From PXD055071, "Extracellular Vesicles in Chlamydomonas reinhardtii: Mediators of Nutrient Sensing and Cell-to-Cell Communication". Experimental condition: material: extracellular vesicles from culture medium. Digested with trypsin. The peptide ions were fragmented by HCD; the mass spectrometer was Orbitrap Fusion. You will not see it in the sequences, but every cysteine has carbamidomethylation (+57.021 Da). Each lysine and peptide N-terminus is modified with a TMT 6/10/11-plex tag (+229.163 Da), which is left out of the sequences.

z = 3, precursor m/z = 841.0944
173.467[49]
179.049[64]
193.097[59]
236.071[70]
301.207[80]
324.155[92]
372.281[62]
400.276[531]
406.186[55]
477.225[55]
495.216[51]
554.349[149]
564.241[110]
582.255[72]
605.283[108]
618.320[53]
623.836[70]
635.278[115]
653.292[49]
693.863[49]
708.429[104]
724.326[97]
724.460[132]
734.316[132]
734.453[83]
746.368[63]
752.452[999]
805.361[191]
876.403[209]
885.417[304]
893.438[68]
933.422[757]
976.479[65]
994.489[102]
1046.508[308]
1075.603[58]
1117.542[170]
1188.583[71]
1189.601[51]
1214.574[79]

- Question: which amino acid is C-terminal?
  R (arginine).

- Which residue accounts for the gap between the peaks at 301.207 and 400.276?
  Gap 99.069: valine (V), residue mass 99.068.

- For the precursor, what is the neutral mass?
  2520.261 Da, where the mass equals 3 times (m/z − 1.00728).

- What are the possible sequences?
  AVPGPTPPEGGGSAALGAAEQACAR (99%)

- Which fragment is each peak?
  b1 301.207; internal-PPE 324.155; a2 372.281; b2 400.276; y3 406.186; y4 477.225; internal-PPEGGG 495.216; b4 554.349; y5 605.283; a6 724.460; b6 752.452; y7 805.361; y8 876.403; y19^2+ 885.417; y9 933.422; y10 1046.508; b9 1075.603; y11 1117.542; y12 1188.583

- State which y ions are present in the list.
  y3, y4, y5, y7, y8, y9, y10, y11, y12 and y19.

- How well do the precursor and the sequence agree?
  Referenced to the computed m/z of 841.0937, the error is +0.8 ppm.

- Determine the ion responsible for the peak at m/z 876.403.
  The peak at m/z 876.403 belongs to y8, i.e. the last 8 residues (AAEQACAR), charge 1+.

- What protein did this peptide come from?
  Uncharacterized protein (CHLRE_04g215250v5, A0A2K3DTS5), residues 1891 to 1915.